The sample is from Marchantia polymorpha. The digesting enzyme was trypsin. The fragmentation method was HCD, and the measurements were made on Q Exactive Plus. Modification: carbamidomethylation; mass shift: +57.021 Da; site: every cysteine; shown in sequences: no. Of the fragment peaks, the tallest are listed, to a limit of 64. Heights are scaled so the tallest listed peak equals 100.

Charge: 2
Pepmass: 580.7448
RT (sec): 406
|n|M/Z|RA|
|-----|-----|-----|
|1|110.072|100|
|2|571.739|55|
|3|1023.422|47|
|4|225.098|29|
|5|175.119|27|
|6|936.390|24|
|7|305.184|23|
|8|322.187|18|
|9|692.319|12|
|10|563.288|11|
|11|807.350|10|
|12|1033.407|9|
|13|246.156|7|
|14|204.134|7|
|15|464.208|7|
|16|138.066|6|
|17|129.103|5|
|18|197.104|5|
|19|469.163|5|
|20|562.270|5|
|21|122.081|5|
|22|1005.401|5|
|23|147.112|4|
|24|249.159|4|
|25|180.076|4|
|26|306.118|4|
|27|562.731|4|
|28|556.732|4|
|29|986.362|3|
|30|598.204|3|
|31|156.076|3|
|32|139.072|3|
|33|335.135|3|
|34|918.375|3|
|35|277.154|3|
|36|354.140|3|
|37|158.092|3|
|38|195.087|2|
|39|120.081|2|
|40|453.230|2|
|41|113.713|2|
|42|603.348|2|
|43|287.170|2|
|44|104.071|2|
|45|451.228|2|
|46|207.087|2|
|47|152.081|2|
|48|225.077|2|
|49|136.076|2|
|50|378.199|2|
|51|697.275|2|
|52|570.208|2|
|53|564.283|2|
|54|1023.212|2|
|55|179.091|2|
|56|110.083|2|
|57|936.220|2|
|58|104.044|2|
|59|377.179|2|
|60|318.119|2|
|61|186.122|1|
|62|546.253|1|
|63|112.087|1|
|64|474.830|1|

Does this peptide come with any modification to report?
Modifications to report: none.

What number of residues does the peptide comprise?
10 residues.

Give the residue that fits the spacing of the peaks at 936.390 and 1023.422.
With a residue mass of 87.032, serine (S) matches the gap of 87.032.

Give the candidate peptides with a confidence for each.
HSEDEVSSDR (secure, 99%)

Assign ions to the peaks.
110.072 Imm-H
112.087 Imm-R-17
158.092 y1-17
175.119 y1
197.104 a2
207.087 b2-18
225.098 b2
354.140 b3
377.179 y3
464.208 y4
469.163 b4
546.253 y5-17
571.739 parent-18^2+
598.204 b5
692.319 y6
697.275 b6
807.350 y7
918.375 y8-18
936.390 y8
986.362 b9
1005.401 y9-18
1023.422 y9

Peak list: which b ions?
b2, b3, b4, b5, b6 and b9.